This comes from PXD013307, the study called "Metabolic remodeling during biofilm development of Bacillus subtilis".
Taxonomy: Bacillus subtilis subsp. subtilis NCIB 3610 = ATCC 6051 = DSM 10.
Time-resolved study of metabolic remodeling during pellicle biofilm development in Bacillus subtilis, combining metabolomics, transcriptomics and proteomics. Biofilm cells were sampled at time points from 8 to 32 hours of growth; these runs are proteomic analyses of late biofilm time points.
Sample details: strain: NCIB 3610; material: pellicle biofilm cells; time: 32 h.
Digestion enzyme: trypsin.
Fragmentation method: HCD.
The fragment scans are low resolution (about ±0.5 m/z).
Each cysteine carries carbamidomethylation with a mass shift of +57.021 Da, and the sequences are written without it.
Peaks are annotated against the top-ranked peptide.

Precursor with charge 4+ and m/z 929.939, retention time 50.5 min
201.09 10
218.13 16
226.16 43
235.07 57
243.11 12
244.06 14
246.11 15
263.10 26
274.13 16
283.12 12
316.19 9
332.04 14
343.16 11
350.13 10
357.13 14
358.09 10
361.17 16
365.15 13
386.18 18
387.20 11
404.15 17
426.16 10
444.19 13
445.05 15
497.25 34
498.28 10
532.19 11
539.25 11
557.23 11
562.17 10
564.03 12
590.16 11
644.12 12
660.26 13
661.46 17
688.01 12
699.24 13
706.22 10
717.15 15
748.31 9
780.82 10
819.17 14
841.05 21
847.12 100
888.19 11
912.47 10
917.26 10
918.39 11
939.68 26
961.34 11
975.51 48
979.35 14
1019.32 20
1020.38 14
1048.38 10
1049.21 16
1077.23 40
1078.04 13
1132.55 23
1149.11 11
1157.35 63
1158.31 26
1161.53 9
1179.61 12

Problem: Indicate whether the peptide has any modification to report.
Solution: No modifications to list.

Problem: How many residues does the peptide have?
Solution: 32 residues.

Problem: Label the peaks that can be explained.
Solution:
m/z 218.13: y2 +AK
m/z 404.15: y3 +W
m/z 532.19: y4 +Q
m/z 660.26: y5 +Q
m/z 918.39: y7 +EE
m/z 1019.32: y8 +T
m/z 1132.55: y9 +L
m/z 688.01: y11(2+) +NK
m/z 780.82: y13(2+) +EG
m/z 939.68: y16(2+) +STE
m/z 1048.38: y18(2+) +FA
m/z 1077.23: y19(2+) +G
m/z 1157.35: y20(2+) +C
m/z 847.12: y22(3+) +PQ
m/z 263.10: b2 +YV
m/z 350.13: b3 +S
m/z 706.22: b6 +LDQ
m/z 979.35: b8 +LC
m/z 1179.61: b10 +LS
m/z 201.09: y2-17
m/z 386.18: y3-18
m/z 1161.53: b10-18
m/z 235.07: a2
m/z 1020.38: y8+i

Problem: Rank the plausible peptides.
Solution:
#1 YVSLDQLCLSPQCGFASTEEGNKLTEEQQWAK | firm, 99%